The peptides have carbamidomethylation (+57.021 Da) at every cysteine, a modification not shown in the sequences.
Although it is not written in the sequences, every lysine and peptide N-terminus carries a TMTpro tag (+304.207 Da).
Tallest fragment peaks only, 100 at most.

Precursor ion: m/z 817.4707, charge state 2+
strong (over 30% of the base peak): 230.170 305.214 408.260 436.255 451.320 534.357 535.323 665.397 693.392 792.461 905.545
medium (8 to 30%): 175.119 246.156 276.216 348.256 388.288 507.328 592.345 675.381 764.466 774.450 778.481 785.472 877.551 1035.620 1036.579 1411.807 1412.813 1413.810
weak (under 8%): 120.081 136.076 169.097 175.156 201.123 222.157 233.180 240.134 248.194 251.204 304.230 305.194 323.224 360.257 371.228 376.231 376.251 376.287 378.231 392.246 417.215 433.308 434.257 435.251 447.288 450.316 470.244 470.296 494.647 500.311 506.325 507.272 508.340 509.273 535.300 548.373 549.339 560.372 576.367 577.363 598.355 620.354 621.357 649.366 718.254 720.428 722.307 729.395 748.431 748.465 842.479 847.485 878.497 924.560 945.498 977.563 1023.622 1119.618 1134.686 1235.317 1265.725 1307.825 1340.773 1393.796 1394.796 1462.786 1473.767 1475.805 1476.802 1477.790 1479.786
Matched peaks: y1 +K = 451.32, y2 +M[+15.9949] = 598.36, y3 +M = 729.40, y4 +I = 842.48, b1 +M = 436.26, b2 +V = 535.32, b3 +G = 592.35, b4 +T = 693.39, b5 +V = 792.46, b6 +I = 905.55, b7 +M = 1036.58, y1-H2O = 433.31, y2-CH4SO = 534.36, y4-CH4SO = 778.48, y7-CH4SO = 1035.62, y8-CH4SO = 1134.69, b4-H2O = 675.38, b5-H2O = 774.45, b8-CH4SO = 1119.62, a1 = 408.26, a2 = 507.33, a4 = 665.40, a5 = 764.47, a6 = 877.55, precursor-CH4SO++ = 785.47, internal TV = 201.12, internal GTVI = 371.23, whole tag = 305.21
Best match: MVGTVIMM[+15.9949]K (very strong)
Molecular formula: C59[13C]14H130N12[15N]4O18S3
Monoisotopic mass: 1632.9262 Da
Precursor mass error: +0.4 ppm
Backbone bonds with an ion: 8 of 8
From protein: Visinin-like protein 1 (Vsnl1, P62762)
Protein's organism: Rattus norvegicus
Order not shown by the fragments: none

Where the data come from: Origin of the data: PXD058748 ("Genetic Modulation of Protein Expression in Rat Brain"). Source organism: Rattus norvegicus. Protein digestion was performed with trypsin. Instrument: Orbitrap Fusion (fragmentation by HCD).